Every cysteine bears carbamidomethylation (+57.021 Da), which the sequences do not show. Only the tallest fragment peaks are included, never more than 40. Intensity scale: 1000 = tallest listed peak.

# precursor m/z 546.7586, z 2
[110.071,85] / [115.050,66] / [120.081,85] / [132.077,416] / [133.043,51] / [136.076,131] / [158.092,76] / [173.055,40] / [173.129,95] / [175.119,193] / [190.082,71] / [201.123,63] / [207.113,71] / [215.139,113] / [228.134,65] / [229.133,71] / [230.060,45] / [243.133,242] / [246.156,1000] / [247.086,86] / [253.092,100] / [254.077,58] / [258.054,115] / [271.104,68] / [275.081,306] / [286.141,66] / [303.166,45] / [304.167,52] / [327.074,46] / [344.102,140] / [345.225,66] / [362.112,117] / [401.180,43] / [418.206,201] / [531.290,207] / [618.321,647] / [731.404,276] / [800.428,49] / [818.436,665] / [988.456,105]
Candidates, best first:
1) NCSLSIGDAR [99%]
Mass error: -0.3 ppm
Bond coverage: 7 of 9
Precursor neutral mass: 1091.503 Da
Order not fixed by the main ion series: N1-C2, G7-D8
Peak annotations:
[110.071,85] "?" / [115.050,66] "?" / [120.081,85] "?" / [132.077,416] "?" / [133.043,51] "imm C(cam)" / [136.076,131] "?" / [158.092,76] "y1-NH3" / [173.055,40] "internal GD" / [173.129,95] "internal SL-CO" / [175.119,193] "y1" / [190.082,71] "?" / [201.123,63] "internal SL" / [207.113,71] "?" / [215.139,113] "?" / [228.134,65] "?" / [229.133,71] "?" / [230.060,45] "?" / [243.133,242] "?" / [246.156,1000] "y2" / [247.086,86] "a2" / [253.092,100] "?" / [254.077,58] "?" / [258.054,115] "b2-NH3" / [271.104,68] "?" / [275.081,306] "b2" / [286.141,66] "internal IGD" / [303.166,45] "?" / [304.167,52] "?" / [327.074,46] "?" / [344.102,140] "b3-H2O" / [345.225,66] "?" / [362.112,117] "b3" / [401.180,43] "y4-NH3" / [418.206,201] "y4" / [531.290,207] "y5" / [618.321,647] "y6" / [731.404,276] "y7" / [800.428,49] "y8-H2O" / [818.436,665] "y8" / [988.456,105] "?"

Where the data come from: Sample conditions: run type: standard. Precursors were fragmented using HCD. The peptides are synthetic standards.